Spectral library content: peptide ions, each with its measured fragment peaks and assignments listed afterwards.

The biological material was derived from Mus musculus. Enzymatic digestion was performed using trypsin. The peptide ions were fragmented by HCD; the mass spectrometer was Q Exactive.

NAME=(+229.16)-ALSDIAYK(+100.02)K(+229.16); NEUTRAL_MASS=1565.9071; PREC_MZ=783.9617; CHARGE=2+
m/z,Relative intensity,Annotation
136.08,35,immonium Y
173.15,37,
175.16,33,
176.16,38,
186.15,67,
188.16,79,
230.17,1000,tag ion
273.21,261,a(1)
301.21,518,b(1)
376.28,221,y(1)
386.30,86,a(2)
414.29,232,b(2)
473.33,32,a(3)
501.32,93,b(3)
504.37,91,
544.37,34,
604.39,163,y(2)
616.35,814,b(4)
646.91,32,
660.90,38,
667.43,64,
669.91,65,
701.44,36,a(5)
729.43,187,b(5)
733.95,203,
738.47,55,
767.45,103,y(3)
800.47,235,b(6)
838.49,137,y(4)
851.55,67,
951.57,130,y(5)
963.54,102,b(7)
980.56,38,
1153.63,44,y(7)
1266.72,32,y(8)
1267.71,33,y(8) iso1
1309.78,38,
1311.78,52,
1409.79,62,
1411.80,92,
//
Conf.: 90%

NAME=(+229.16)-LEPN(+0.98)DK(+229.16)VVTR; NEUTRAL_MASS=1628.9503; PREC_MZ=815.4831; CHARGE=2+
m/z,Relative intensity,Annotation
110.07,106,
173.15,61,
175.12,197,y(1)
175.16,37,
176.16,55,
186.15,37,
188.16,71,
230.17,1000,tag ion
315.26,269,a(1)
343.25,399,b(1)
376.28,66,
401.27,36,
416.28,93,y(5)++
444.30,192,a(2)
472.30,654,b(2)
473.80,175,y(6)++
474.30,188,y(4)
531.31,58,y(7)++
579.84,118,y(8)++
587.36,43,
684.38,294,b(4)
721.46,76,
737.43,47,
767.48,43,
785.97,39,
799.40,141,b(5)
806.48,88,p-H2O++
806.97,163,p-NH3++
831.56,349,y(5)
929.57,56,y(6)-NH3
946.59,385,y(6)
1002.56,46,
1061.62,95,y(7)
1140.66,52,y(8)-H2O
1158.67,173,y(8)
1455.81,39,
1456.83,44,
1472.84,63,
1474.84,86,
1475.84,100,
//
Conf.: 99%

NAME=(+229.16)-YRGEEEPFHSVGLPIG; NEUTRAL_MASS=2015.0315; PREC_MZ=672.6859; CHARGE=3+
m/z,Relative intensity,Annotation
110.07,921,immonium H
179.09,70,
183.15,1000,int LP-CO
189.12,112,y(2)
211.14,453,int LP
225.10,55,int HS
230.17,67,tag ion
286.18,417,y(3)
368.20,46,b(4)++
418.73,48,
432.72,99,b(5)++
449.56,160,
458.89,129,
459.23,164,
472.57,121,
478.57,154,
481.90,282,
483.25,50,
487.90,312,
497.25,248,b(6)++
505.59,259,
515.26,47,
533.93,67,
539.93,274,
545.77,375,b(7)++
605.31,356,
619.31,856,b(8)++
687.84,246,b(9)++
717.35,56,
722.35,177,b(10)-H2O++
722.85,197,b(10)-H2O++ iso1
731.35,142,b(10)++
758.38,59,
771.88,46,b(11)-H2O++
800.89,47,b(12)-NH3++
809.40,150,b(12)++
864.44,69,b(5)
993.48,145,b(6)
1209.61,104,a(8)
1237.61,133,b(8)
//
Conf.: 99%

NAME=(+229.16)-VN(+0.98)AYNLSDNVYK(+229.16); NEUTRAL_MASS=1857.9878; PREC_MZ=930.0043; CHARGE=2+
m/z,Relative intensity,Annotation
136.08,58,immonium Y
173.15,33,
176.16,47,
186.15,60,
188.16,90,
229.17,26,
230.17,1000,tag ion
248.18,23,
301.24,218,a(1)
329.24,205,b(1)
346.27,34,
372.28,33,
376.28,375,y(1)
443.26,23,
444.27,811,b(2)
487.31,57,a(3)
515.30,259,b(3)
539.34,340,y(2)
638.41,67,y(3)
650.37,102,a(4)
678.37,148,b(4)
735.43,25,y(4)-NH3
752.45,215,y(4)
764.41,45,a(5)
792.41,237,b(5)
867.48,50,y(5)
877.50,31,a(6)
905.49,91,b(6)
921.49,42,p-NH3++
954.51,104,y(6)
992.53,28,b(7)
1067.59,37,y(7)
1107.55,103,b(8)
1181.64,36,y(8)
1221.60,67,b(9)
1320.67,30,b(10)
1344.70,21,y(9)
1415.74,31,y(10)
1701.86,28,
1703.87,32,
//
Conf.: 99%

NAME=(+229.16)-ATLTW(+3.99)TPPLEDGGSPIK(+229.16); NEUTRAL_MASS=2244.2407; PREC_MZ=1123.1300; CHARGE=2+
m/z,Relative intensity,Annotation
183.15,92,int PL-CO
186.15,70,
188.16,111,
211.14,55,int PL
230.17,1000,tag ion
273.21,282,a(1)
301.21,534,b(1)
358.23,167,
374.26,115,a(2)
376.28,750,y(1)
384.24,93,b(2)-H2O
402.26,677,b(2)
437.24,84,int PPLE
471.31,88,
487.35,199,a(3)
489.36,53,y(2)
497.33,118,b(3)-H2O
515.34,450,b(3)
552.27,127,int PPLED
572.36,54,
586.41,665,y(3)
588.39,58,
589.39,86,
598.37,88,b(4)-H2O
615.40,87,
616.39,267,b(4)
633.41,543,
669.88,122,y(11)++
673.44,132,y(4)
730.47,62,y(5)
787.49,480,y(6)
806.46,544,b(5)
863.48,132,
879.51,184,a(6)
889.50,115,b(6)-H2O
902.51,105,y(7)
907.51,254,b(6)
1241.70,60,y(10)
1321.74,56,
1338.75,306,y(11)
//
Conf.: 90%